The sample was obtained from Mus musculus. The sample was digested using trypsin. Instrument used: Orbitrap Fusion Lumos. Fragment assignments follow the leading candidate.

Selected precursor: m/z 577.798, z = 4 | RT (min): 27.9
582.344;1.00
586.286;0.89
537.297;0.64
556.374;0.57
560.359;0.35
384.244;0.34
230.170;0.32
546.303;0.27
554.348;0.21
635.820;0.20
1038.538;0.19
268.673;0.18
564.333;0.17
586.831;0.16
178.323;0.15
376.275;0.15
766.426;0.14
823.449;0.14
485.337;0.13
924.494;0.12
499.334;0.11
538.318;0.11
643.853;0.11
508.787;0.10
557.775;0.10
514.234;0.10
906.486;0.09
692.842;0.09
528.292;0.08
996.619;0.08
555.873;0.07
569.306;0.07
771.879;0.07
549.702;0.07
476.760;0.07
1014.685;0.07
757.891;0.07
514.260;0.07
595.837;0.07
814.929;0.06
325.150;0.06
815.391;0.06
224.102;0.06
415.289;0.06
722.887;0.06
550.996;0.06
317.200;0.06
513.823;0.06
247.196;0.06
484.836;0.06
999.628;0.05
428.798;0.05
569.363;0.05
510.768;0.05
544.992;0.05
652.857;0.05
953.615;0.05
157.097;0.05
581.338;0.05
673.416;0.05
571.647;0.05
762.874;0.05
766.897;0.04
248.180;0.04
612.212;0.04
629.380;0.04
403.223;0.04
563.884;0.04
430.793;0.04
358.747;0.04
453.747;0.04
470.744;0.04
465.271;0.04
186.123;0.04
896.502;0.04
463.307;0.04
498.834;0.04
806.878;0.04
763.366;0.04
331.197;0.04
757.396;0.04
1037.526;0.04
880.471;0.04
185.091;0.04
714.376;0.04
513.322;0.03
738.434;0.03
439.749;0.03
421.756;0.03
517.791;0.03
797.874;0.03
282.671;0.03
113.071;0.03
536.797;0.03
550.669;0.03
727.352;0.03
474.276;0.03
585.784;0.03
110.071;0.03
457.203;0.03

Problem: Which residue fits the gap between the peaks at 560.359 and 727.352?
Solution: Between the peaks lies a gap of 166.993, matching serine (S) with phosphorylation, for which the residue mass is 166.998.

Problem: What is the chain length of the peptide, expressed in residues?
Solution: Number of residues: 19.

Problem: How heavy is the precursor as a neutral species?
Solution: 2307.163 Da, where the mass equals 4 times (m/z − 1.00728).

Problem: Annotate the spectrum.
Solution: internal VG = 157.097, internal PS = 185.091, tag ion = 230.170, y1 = 376.275, b2 = 384.244, y6-H3PO4++ = 421.756, internal PSGTN = 457.203, y2 = 463.307, y7-H3PO4++ = 465.271, y6++ = 470.744, y8-H3PO4++ = 508.787, y7++ = 514.260, y9-H3PO4++ = 537.297, a4 = 554.348, y8++ = 557.775, y3 = 560.359, b4-H2O = 564.333, b4 = 582.344, y9++ = 586.286, y10-H3PO4++ = 586.831, y4-H3PO4 = 629.380, y10++ = 635.820, y11-H3PO4++ = 643.853, y11++ = 692.842, y13-H3PO4++ = 722.887, y4 = 727.352, a6 = 738.434, y13-H2O++ = 762.874, y13-NH3++ = 763.366, b6 = 766.426, y13++ = 771.879, y14-NH3++ = 806.878, y15-H3PO4++ = 814.929, y14++ = 815.391, b7 = 823.449, a8 = 896.502, b8-H2O = 906.486, b8 = 924.494, b9 = 1038.538

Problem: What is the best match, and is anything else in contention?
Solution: [+229.1629]-PGPTPSGTNVGSSGRS[+79.9663]PSK[+229.1629]
Confidence: 0.98

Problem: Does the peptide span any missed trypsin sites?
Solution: 1 found, after R15.

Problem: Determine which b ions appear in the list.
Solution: b2, b4, b6, b7, b8 and b9.

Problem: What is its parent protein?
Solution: Protein transport protein Sec61 subunit beta (Sec61b, Q9CQS8), residues 2 to 20.

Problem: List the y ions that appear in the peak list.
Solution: y1, y2, y3, y4, y6, y7, y8, y9, y10, y11, y13 and y14.